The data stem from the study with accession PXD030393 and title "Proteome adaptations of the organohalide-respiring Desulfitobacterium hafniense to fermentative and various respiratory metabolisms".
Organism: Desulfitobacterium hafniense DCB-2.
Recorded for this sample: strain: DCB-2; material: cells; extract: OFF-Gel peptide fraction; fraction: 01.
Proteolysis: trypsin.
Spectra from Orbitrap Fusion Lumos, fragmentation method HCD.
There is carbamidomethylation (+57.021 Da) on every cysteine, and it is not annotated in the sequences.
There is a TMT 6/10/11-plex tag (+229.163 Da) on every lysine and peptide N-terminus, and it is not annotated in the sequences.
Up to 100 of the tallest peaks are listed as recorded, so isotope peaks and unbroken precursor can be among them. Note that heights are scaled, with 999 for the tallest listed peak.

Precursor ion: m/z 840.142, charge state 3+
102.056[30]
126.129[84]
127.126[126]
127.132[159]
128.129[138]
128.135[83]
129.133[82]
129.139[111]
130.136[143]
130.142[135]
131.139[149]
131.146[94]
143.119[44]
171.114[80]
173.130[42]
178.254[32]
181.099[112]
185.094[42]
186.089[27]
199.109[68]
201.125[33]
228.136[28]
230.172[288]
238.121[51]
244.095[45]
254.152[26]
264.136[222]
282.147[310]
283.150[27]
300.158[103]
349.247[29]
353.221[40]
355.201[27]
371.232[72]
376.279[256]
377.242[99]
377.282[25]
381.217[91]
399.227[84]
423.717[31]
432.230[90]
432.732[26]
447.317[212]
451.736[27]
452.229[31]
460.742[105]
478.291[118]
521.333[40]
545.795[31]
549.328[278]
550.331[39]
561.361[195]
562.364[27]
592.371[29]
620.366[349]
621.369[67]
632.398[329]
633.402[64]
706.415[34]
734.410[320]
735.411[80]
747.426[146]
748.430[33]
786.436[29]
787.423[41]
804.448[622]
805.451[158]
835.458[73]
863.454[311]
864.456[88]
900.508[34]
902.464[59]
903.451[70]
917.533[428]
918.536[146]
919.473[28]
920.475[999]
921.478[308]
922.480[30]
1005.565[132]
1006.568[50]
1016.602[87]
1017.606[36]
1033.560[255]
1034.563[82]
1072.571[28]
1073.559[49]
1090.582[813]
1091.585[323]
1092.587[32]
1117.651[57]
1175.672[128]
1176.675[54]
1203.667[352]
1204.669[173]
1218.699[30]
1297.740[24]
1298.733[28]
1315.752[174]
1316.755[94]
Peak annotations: immonium E 102.056, tag reporter 126.129, tag reporter 127.126, tag reporter 127.132, tag reporter 128.129, tag reporter 128.135, tag reporter 129.133, tag reporter 129.139, tag reporter 130.136, tag reporter 130.142, tag reporter 131.139, tag reporter 131.146, int(GI-CO) 143.119, int(GI) 171.114, int(TV-CO) 173.130, int(PT-H2O) 181.099, int(AN) 186.089, int(PT) 199.109, int(TV) 201.125, int(GIG) 228.136, whole tag 230.172, int(NE) 244.095, int(EGI-H2O) 282.147, int(EGI-H2O) isotope 283.150, int(EGI) 300.158, a1 349.247, int(TVIG) 371.232, y1 376.279, b1 377.242, y1 isotope 377.282, int(PTTV) 399.227, y2 447.317, b2 478.291, a3 521.333, b3 549.328, b3 isotope 550.331, y3 561.361, y3 isotope 562.364, a4 592.371, b4 620.366, b4 isotope 621.369, y4 632.398, y4 isotope 633.402, y12-NH3^2+ 706.415, b5 734.410, b5 isotope 735.411, y5 747.426, y5 isotope 748.430, y6-H2O 786.436, y6-NH3 787.423, y6 804.448, y6 isotope 805.451, a6 835.458, b6 863.454, b6 isotope 864.456, y7-NH3 900.508, b7-H2O 902.464, b7-NH3 903.451, y7 917.533, y7 isotope 918.536, b7 920.475, b7 isotope 921.478, b7 2nd isotope 922.480, a8 1005.565, a8 isotope 1006.568, y8 1016.602, y8 isotope 1017.606, b8 1033.560, b8 isotope 1034.563, b9-H2O 1072.571, b9-NH3 1073.559, b9 1090.582, b9 isotope 1091.585, b9 2nd isotope 1092.587, y9 1117.651, a10 1175.672, a10 isotope 1176.675, b10 1203.667, b10 isotope 1204.669, y10 1218.699, y11-H2O 1297.740, y11-NH3 1298.733, y11 1315.752, y11 isotope 1316.755
Peptide call: FTAANEGIGLPTTVIGDANAK (confidence 0.99)
PTMs: only the fixed ones | Chemical formula: C106[13C]8H186N26[15N]2O35 | Share of listed intensity explained: 93% | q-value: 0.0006 | Termini: one end was not made by the enzyme | Residues whose order the peaks leave open: none